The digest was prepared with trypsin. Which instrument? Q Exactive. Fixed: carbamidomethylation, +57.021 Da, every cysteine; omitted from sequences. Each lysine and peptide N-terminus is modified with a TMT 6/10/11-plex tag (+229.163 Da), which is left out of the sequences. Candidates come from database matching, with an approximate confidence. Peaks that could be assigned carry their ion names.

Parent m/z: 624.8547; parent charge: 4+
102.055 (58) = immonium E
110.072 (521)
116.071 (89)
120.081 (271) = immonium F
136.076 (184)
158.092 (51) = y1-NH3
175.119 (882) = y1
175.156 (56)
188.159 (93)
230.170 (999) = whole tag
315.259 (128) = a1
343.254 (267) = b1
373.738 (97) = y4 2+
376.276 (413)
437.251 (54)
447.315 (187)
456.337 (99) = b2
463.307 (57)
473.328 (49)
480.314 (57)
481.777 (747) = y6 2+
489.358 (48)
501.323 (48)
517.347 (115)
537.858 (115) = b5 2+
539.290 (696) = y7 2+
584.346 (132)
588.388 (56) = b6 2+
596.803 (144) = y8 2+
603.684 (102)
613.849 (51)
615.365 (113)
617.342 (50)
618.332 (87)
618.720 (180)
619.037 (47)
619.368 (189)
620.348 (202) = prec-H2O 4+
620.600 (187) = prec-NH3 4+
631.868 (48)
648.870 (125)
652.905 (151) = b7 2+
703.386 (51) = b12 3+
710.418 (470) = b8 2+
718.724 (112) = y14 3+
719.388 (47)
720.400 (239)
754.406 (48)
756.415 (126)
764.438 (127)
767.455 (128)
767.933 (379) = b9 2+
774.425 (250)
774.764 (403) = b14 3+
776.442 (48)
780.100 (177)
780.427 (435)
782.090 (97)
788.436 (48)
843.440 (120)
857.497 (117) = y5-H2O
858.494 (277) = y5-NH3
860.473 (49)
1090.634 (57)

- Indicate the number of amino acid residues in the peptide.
  15 residues long.

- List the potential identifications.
  LLNKFTEN(deam)DSEKVDR - high

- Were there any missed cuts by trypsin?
  2: after K4 and K12.

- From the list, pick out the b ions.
  b1, b2, b5, b6, b7, b8, b9, b12 and b14.